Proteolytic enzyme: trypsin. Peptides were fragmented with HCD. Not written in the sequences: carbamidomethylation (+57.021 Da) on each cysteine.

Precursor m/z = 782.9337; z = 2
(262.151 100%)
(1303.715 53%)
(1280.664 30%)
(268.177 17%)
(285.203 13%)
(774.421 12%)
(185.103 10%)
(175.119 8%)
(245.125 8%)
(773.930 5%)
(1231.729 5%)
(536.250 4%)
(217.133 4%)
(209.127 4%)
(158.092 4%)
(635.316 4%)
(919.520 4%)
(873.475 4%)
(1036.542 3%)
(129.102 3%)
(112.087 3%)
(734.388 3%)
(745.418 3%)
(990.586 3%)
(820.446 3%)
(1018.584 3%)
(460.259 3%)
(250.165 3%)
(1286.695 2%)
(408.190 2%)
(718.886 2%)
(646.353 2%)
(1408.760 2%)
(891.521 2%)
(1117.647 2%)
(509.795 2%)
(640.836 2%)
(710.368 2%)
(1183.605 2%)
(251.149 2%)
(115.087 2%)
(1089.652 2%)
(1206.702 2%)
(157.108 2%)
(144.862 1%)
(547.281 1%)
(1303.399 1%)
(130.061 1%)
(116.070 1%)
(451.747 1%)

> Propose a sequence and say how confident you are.
KRPFYQVVVADSR - firm

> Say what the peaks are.
ion	m/z
y1	175.119
y2	262.151
y5	547.281
y6	646.353
y7	745.418
y8	873.475
y9	1036.542
y10	1183.605
y11	1280.664
y11++	640.836
y12++	718.886
b2	285.203
b6	820.446
b7	919.520
b7++	460.259
b8	1018.584
b8++	509.795
b9	1117.647
b11	1303.715
y1-H2O	157.108
y1-NH3	158.092
y2-NH3	245.125
y12-NH3++	710.368
b2-NH3	268.177
b7-NH3++	451.747
b11-NH3	1286.695
a7	891.521
a8	990.586
a9	1089.652
parent-H2O++	773.930
parent-NH3++	774.421
int. PFY	408.190
int. PFYQ	536.250
int. PFYQV	635.316
int. PFYQVV	734.388
Imm-R-NH3	112.087

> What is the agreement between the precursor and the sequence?
The calculated m/z equals 782.9334; accordingly, the error equals +0.4 ppm.

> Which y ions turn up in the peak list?
y1, y2, y5, y6, y7, y8, y9, y10, y11 and y12.

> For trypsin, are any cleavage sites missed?
1, C-terminal to K1.

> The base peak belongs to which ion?
What appears at m/z 262.151 is y2, namely the last 2 residues (SR), charge 1+.